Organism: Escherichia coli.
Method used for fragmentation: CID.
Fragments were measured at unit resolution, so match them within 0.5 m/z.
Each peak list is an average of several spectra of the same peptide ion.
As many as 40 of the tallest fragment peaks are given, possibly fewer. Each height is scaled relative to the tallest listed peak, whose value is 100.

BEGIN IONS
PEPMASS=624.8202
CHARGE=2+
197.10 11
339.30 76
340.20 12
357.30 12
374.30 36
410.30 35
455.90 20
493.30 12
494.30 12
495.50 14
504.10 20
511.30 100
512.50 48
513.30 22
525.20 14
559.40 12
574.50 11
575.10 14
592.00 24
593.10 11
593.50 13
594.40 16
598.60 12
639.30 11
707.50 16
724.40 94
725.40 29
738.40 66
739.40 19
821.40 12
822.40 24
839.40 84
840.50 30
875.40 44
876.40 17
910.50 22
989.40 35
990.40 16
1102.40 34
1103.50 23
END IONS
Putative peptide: Q(-17.03)INADNVHNLK
P(correct): 0.99
PTMs: cyclisation to pyroglutamate on Q1
Formula: C53H85N17O18
Theoretical neutral mass: 1247.6258 Da
Share of listed intensity explained: 78%
Bond coverage: 8 of 10
Organism: Escherichia coli
Ions assigned: y4 = 511.30, y6 = 724.40, y7 = 839.40, b3 = 339.30, b7 = 738.40, b8 = 875.40, y3 = 374.30, b4 = 410.30, b9 = 989.40, b10 = 1102.40, y7 iso1 = 840.50, y6 iso1 = 725.40, y7-NH3 = 822.40, b10 iso1 = 1103.50, y8 = 910.50, y8^2+ = 455.90, b7 iso1 = 739.40, b8 iso1 = 876.40, b9 iso1 = 990.40, b5 = 525.20, y7-H2O = 821.40, y4-NH3 = 494.30, y3-NH3 = 357.30, y4-H2O = 493.30, b6 = 639.30, a2 = 197.10